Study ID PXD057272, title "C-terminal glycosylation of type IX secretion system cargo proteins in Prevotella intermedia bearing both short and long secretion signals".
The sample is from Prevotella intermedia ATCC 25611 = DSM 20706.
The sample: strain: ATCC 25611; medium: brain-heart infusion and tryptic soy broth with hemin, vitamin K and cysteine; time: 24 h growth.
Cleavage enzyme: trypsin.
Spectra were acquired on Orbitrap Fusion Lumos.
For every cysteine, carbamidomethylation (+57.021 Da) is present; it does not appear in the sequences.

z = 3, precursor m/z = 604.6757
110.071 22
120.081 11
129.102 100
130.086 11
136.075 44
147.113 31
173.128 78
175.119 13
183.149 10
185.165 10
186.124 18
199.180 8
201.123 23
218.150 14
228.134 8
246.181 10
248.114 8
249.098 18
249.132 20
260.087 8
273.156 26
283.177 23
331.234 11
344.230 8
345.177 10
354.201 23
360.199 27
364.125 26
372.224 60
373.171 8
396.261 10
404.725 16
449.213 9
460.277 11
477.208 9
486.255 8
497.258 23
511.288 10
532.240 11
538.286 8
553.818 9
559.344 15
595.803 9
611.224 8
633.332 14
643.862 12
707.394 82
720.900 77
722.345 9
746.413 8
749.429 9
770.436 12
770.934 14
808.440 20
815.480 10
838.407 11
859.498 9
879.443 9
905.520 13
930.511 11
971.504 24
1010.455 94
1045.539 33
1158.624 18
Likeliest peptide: SGKVPGKIDEEIVELAK
Assignment confidence: 99%
Chemical formula: C80H138N20O27; Monoisotopic mass: 1811.0040 Da; Precursor mass error: +0.7 ppm; Bonds covered: 11 of 16; Protein's organism: Prevotella intermedia
Peaks accounted for: 129.102 y(1)-H2O | 720.900 y(13)²⁺ | 372.224 b(4) | 1045.539 y(9) | 147.113 y(1) | 273.156 b(3) | 283.177 internal PGK | 201.123 y(2)-NH3 | 1158.624 y(10) | 559.344 y(5) | 218.150 y(2) | 770.934 y(14)²⁺ 13C | 770.436 y(14)²⁺ | 643.862 y(11)²⁺ | 130.086 y(1)-NH3 | 930.511 y(8) | 331.234 y(3) | 460.277 y(4) | 511.288 internal PGKID | 396.261 internal PGKI | 486.255 internal KIDE | 344.230 a(4)